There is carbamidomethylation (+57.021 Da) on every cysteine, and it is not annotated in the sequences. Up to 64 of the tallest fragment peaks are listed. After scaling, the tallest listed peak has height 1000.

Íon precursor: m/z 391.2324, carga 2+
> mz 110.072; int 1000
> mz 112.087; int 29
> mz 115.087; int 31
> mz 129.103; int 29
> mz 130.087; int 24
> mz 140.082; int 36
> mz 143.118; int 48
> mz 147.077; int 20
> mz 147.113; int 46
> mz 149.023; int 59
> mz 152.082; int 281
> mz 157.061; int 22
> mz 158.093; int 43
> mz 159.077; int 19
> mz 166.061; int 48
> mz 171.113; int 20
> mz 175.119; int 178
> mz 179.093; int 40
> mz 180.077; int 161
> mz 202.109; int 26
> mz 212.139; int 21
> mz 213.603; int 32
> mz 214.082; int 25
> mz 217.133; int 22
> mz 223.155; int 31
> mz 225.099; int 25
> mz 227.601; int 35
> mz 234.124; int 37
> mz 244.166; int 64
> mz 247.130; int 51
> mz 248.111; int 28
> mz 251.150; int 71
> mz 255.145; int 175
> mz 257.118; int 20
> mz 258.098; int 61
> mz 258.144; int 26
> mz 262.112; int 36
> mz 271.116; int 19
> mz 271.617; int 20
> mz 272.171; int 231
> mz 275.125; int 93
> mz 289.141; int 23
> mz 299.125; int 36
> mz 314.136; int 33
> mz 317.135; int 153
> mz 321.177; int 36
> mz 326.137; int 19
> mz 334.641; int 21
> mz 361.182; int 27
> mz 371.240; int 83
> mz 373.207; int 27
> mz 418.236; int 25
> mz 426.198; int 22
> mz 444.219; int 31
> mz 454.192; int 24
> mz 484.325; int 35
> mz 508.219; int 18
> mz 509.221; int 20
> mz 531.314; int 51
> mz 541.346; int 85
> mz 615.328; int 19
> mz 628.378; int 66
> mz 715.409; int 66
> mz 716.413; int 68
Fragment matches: 110.072 immonium H, 251.150 b(2), 531.314 y(5), 147.113 y(1), 321.177 y(3), 223.155 a(2), 129.103 y(1)-18, 130.087 y(1)-17
First choice: LHPLSSK
Match confidence: toss-up, 50%
Not ruled out: none in contention
Observed mass: 780.450 Da

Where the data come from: Proteolysis: trypsin. The instrument was Q Exactive HF, and the fragmentation method was HCD.